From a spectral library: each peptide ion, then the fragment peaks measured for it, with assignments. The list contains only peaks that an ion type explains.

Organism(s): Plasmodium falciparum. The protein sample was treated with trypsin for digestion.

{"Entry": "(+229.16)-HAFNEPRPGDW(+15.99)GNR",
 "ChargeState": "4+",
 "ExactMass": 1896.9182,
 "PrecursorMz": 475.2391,
 "mz_values": [102.055, 110.071, 112.087, 120.081, 158.092, 175.119, 184.118, 216.097, 219.636, 226.082, 230.170, 244.093, 254.161, 262.118, 272.135, 293.171, 339.234, 346.183, 350.192, 367.228, 409.182, 410.270, 438.266, 523.262, 527.246, 535.759, 548.257, 585.333, 591.275, 600.281, 648.791, 657.302, 663.287, 675.842, 699.375, 720.303, 730.836, 766.347, 817.357, 1053.488, 1054.489],
 "intensity_values": [7, 10, 5, 100, 5, 15, 19, 5, 8, 4, 48, 3, 13, 3, 3, 3, 10, 11, 7, 62, 4, 5, 46, 13, 4, 53, 28, 6, 7, 3, 4, 16, 4, 4, 5, 3, 3, 5, 21, 3, 3],
 "label": ["Imm-E", "Imm-H", "Imm-R-NH3", "Imm-F", "y1-NH3", "y1", "b1²⁺", "internal-NE-CO", "b2²⁺", "internal-NE-H2O", "intact tag", "internal-NE", "internal-PR", "internal-FN", "y2-NH3", "b3²⁺", "a1", "y3", "b4²⁺", "b1", "y7²⁺", "a2", "b2", "internal-PRPGD", "y9-NH3²⁺", "y9²⁺", "y4", "b3", "y10-H2O²⁺", "y10²⁺", "y11-NH3²⁺", "y11²⁺", "y5", "b10²⁺", "b4", "y6", "y12²⁺", "y13²⁺", "y7", "y9-NH3", "y9-NH3 13C"]}
Probability: 0.90

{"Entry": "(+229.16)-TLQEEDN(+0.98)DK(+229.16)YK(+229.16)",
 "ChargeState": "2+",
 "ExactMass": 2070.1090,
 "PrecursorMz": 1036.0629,
 "mz_values": [230.170, 303.223, 331.217, 376.275, 416.305, 444.301, 539.339, 544.365, 563.827, 572.359, 621.342, 673.407, 685.861, 701.400, 766.899, 830.445, 870.957, 896.595, 945.470, 1011.621, 1027.057, 1060.497, 1126.648, 1175.524, 1241.674, 1499.757, 1532.772],
 "intensity_values": [100, 9, 45, 27, 4, 25, 12, 3, 32, 28, 7, 4, 7, 16, 4, 14, 8, 65, 61, 79, 43, 41, 52, 33, 13, 10, 4],
 "label": ["intact tag", "a1", "b1", "y1", "a2", "b2", "y2", "a3", "y5²⁺", "b3", "y6²⁺", "a4", "y7²⁺", "b4", "b9²⁺", "b5", "y10²⁺", "y3", "b6", "y4", "prec-H2O²⁺", "b7", "y5", "b8", "y6", "y8", "b9"]}
Probability: 0.99

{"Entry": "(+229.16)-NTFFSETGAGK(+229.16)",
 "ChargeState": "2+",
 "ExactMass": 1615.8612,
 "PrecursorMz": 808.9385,
 "mz_values": [120.081, 230.170, 344.212, 376.275, 417.265, 433.296, 445.261, 504.331, 561.354, 564.334, 592.330, 662.403, 711.398, 739.397, 791.441, 799.929, 800.420, 826.425, 878.475, 955.469, 1025.548, 1056.514, 1113.538, 1172.607, 1184.570, 1273.649],
 "intensity_values": [3, 100, 20, 27, 10, 10, 11, 4, 12, 3, 13, 11, 5, 9, 7, 15, 9, 6, 15, 13, 11, 5, 3, 6, 6, 5],
 "label": ["Imm-F", "intact tag", "b1", "y1", "a2", "y2", "b2", "y3", "y4", "a3", "b3", "y5", "a4", "b4", "y6", "prec-H2O²⁺", "prec-NH3²⁺", "b5", "y7", "b6", "y8", "b7", "b8", "y9", "b9", "y10"]}
Probability: 0.99

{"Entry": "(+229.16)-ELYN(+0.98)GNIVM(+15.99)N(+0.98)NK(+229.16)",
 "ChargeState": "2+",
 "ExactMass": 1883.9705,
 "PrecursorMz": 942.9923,
 "mz_values": [136.075, 230.170, 331.217, 359.212, 376.275, 444.300, 472.296, 473.292, 490.318, 588.316, 605.344, 607.364, 635.359, 688.381, 750.385, 752.380, 787.450, 807.405, 851.444, 893.460, 900.534, 910.991, 921.449, 933.992, 1006.537, 1034.531, 1071.597, 1105.606, 1133.602, 1135.593, 1186.624, 1216.640, 1250.625, 1331.663, 1349.685, 1395.664, 1462.762],
 "intensity_values": [3, 53, 9, 36, 18, 7, 30, 7, 100, 2, 21, 8, 23, 14, 76, 4, 9, 3, 2, 3, 2, 84, 11, 3, 7, 11, 27, 7, 11, 7, 9, 6, 3, 19, 5, 5, 3],
 "label": ["Imm-Y", "intact tag", "a1", "b1", "y1", "a2", "b2", "y2-NH3", "y2", "y3-NH3", "y3", "a3", "b3", "y4-CH4SO", "b4", "y4", "y5-CH4SO", "b5", "y5", "a6", "y6-CH4SO", "prec-CH4SO²⁺", "b6", "prec-H2O²⁺", "a7", "b7", "y8-CH4SO", "a8", "b8", "y8", "y9-CH4SO", "b9-CH4SO", "y9", "b10-CH4SO", "y10-CH4SO", "b10", "y11-CH4SO"]}
Probability: 0.99

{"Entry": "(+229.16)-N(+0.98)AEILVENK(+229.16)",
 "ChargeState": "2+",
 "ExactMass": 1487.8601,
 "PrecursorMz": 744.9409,
 "mz_values": [102.055, 230.170, 345.197, 376.275, 416.234, 473.292, 490.318, 517.283, 545.278, 602.335, 619.360, 630.366, 658.360, 718.428, 735.927, 736.416, 771.443, 831.514, 870.510, 944.591, 999.556, 1073.637, 1113.595, 1127.649, 1144.675],
 "intensity_values": [1, 100, 95, 32, 7, 4, 20, 4, 14, 2, 16, 4, 13, 15, 6, 5, 14, 11, 10, 9, 7, 4, 2, 4, 41],
 "label": ["Imm-E", "intact tag", "b1", "y1", "b2", "y2-NH3", "y2", "a3", "b3", "y3-NH3", "y3", "a4", "b4", "y4", "prec-H2O²⁺", "prec-NH3²⁺", "b5", "y5", "b6", "y6", "b7", "y7", "b8", "y8-NH3", "y8"]}
Probability: 0.99